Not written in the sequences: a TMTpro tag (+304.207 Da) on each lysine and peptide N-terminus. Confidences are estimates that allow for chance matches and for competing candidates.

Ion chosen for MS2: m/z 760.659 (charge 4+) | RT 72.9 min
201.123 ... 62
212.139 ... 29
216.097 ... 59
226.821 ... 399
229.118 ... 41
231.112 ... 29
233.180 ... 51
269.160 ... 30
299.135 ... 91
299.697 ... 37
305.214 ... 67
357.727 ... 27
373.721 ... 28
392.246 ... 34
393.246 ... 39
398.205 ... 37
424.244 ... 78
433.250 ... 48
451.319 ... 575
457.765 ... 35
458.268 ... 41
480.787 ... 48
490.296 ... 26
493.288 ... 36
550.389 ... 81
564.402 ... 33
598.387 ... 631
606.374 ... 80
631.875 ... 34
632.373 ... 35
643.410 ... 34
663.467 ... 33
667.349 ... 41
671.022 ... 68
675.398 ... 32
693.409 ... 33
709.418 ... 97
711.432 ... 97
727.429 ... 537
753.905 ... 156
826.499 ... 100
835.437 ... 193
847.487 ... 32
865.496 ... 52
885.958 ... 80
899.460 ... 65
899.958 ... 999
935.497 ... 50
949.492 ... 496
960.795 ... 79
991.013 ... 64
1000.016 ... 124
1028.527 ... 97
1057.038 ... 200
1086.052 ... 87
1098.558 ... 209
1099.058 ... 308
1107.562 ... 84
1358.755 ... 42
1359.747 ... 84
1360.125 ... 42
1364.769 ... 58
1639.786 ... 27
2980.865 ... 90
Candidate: STLSATLAGREDYEVTGGTVEFK
Reliability: 99%
Modifications: only the fixed ones
Observed mass: 3038.607 Da
Identified fragments: b14(2+) at 899.96 | y2 at 598.39 | y1 at 451.32 | y3 at 727.43 | b15(2+) at 949.49 | b19-NH3(2+) at 1099.06 | b19-H2O(2+) at 1098.56 | b18(2+) at 1057.04 | b13(2+) at 835.44 | b12(2+) at 753.91 | b16(2+) at 1000.02 | y4 at 826.50 | y3-H2O at 709.42 | b17(2+) at 1028.53 | b19(2+) at 1107.56 | b3 at 606.37 | whole tag at 305.21 | b16-H2O(2+) at 991.01 | LS internal at 201.12 | TGG internal at 216.10 | b6 at 865.50 | EV internal at 229.12 | y2(2+) at 299.70 | b2 at 493.29 | b10(2+) isotope at 632.37 | b1 at 392.25 | b10(2+) at 631.88 | b4 at 693.41 | b6-H2O at 847.49 | b4-H2O at 675.40

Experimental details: For digestion, trypsin was used. Instrument used: Orbitrap Fusion Lumos.